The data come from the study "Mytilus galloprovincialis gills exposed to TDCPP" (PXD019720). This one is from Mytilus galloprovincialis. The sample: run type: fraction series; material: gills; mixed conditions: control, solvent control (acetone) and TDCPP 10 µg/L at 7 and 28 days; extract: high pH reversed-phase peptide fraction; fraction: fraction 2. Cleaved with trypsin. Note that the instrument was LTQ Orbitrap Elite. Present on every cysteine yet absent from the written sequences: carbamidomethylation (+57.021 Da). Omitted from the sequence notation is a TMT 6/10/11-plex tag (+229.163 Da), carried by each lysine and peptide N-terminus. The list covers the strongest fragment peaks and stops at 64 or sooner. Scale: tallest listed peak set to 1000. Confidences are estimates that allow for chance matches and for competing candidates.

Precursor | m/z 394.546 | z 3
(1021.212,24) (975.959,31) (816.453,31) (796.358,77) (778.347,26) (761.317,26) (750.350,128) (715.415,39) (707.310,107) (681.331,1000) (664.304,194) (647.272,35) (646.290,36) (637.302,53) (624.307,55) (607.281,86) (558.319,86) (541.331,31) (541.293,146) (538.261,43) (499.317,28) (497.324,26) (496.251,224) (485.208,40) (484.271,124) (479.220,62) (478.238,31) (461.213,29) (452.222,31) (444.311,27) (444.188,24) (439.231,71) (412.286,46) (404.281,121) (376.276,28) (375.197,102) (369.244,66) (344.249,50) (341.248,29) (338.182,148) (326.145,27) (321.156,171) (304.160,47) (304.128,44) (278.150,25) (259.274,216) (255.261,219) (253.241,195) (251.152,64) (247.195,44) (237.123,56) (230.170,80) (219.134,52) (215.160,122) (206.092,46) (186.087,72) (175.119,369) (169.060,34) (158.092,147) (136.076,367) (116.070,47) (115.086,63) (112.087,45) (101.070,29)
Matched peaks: 175.119: y1 +R | 338.182: y2 +Y | 439.231: y3 +T | 496.251: y4 +G | 624.307: y5 +Q | 681.331: y6 +G | 796.358: y7 +N(deam) | 251.152: b2^2 +RN(deam) | 558.319: b3 +G | 158.092: y1-NH3 | 321.156: y2-NH3 | 478.238: y4-H2O | 479.220: y4-NH3 | 607.281: y5-NH3 | 664.304: y6-NH3 | 778.347: y7-H2O | 484.271: b2-NH3 | 541.293: b3-NH3 | 186.087: int. GQ | 101.070: imm. Q | 112.087: imm. R-NH3 | 136.076: imm. Y | 230.170: cleaved tag
Best candidate: RN(deam)GQGTYR, 0.99
Modified residues: deamidation on N2
Monoisotopic mass: 1180.6152 Da
Share of listed intensity explained: 60%
Cleavages seen: 7 of 7
Source protein: Radial spoke head 1 homolog (MGAL_10B001811, A0A8B6D4J4)
Location: 53-60
Order not shown by the fragments: none